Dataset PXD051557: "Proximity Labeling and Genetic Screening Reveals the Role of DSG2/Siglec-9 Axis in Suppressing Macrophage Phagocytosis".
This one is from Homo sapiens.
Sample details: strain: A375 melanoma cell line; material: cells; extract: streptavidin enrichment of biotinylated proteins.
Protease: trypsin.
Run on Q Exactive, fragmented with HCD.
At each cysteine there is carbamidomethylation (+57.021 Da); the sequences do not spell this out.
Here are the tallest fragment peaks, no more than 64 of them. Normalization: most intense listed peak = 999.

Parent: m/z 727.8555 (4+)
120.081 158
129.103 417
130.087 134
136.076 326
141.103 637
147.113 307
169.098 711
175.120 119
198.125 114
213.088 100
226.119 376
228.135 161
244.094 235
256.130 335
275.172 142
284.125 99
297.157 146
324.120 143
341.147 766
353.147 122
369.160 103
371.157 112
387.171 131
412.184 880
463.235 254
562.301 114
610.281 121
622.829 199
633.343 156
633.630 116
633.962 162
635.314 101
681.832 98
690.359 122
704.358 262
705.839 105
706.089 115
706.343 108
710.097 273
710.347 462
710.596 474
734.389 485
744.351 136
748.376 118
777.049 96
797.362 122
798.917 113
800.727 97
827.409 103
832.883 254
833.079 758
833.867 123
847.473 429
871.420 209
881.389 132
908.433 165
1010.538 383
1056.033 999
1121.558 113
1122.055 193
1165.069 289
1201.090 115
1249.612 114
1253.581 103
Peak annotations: 147.113 y1 +K, 275.172 y3 +GA, 463.235 y5 +GM, 562.301 y6 +V, 633.343 y7 +A, 734.389 y8 +T, 847.473 y9 +L, 1010.538 y10 +Y, 622.829 y12^2 +PH, 798.917 y16^2, 1056.033 y20^2, 704.358 y20^3, 1121.558 y21^2 +M, 1165.069 y22^2 +S, 777.049 y22^3, 800.727 y23^3 +A, 833.079 y24^3 +P, 871.420 y25^3 +D, 710.097 y27^4 +PQ, 169.098 b2 +AP, 297.157 b3 +Q, 412.184 b4 +D, 797.362 b15^2, 832.883 b16^2 +A, 633.630 b18^3 +PH, 129.103 y1-18, 130.087 y1-17, 141.103 a2, 198.125 internal-PQ-28, 213.088 internal-DP, 226.119 internal-PQ, 228.135 internal-AVG, 244.094 internal-QD, 256.130 internal-PAS, 284.125 internal-DPA, 341.147 internal-PQD, 371.157 internal-DPAS, 387.171 internal-PASM, 136.076 immonium Y, 633.962 b18^3 M+1, 710.347 y27^4 M+1, 710.596 y27^4 M+2, 1122.055 y21^2 M+1
Best hit: APQDPASMPCTRPPSAPHYLTAVGMGAK, 0.99
Monoisotopic mass: 2907.3830 Da
Intensity explained: 84%
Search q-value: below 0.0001
Protein's organism: Homo sapiens
Neutral mass: 2907.393 Da